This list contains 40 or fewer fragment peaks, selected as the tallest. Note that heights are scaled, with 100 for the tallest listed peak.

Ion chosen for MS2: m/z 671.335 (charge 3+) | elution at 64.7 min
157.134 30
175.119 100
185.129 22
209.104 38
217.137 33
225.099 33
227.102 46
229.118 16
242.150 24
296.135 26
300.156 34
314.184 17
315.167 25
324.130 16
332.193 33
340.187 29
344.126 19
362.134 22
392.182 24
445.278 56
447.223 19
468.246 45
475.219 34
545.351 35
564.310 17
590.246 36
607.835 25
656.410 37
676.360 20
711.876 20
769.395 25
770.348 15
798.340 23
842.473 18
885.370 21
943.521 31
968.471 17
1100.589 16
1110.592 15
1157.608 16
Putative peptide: [Gln->pyro-Glu]-QSYLDAHSPEGLADTLRR
How sure: 0.90
Runners-up: none found
Mods: cyclisation to pyroglutamate on the N-terminus | Elemental formula: C86H134N26O30 | Backbone bonds with an ion: 8 of 17 | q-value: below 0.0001 | Residues whose order the peaks leave open: Q1-Y3, P9-D14, T15-R17
Explained peaks: y1 +R 175.119, y4 +TLR 545.351, y10^2+ 564.310, y11^2+ +S 607.835, y12^2+ +H 676.360, y13^2+ +A 711.876, y14^2+ +D 769.395, b3 +[Gln->pyro-Glu]-QSY 362.134, b4 +L 475.219, b5 +D 590.246, b7 +AH 798.340, b8 +S 885.370, y10-NH3 1110.592, b3-H2O 344.126, a4 447.223, a7 770.348, internal GLA 242.150, internal AHS 296.135, internal DAH 324.130, internal YLD 392.182, internal PEGLA 468.246
Likely interfering peptide: AIDVTADPVATLR [z=2] - b2 185.129, b3 300.156, y6 656.410, y8 842.473, y9 943.521

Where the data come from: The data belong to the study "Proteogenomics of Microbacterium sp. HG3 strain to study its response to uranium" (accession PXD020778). Sample: Microbacterium sp. Conditions of this sample: strain: HG3. Enzyme used for proteolysis: trypsin. The mass spectrometer used for acquisition was Q Exactive HF.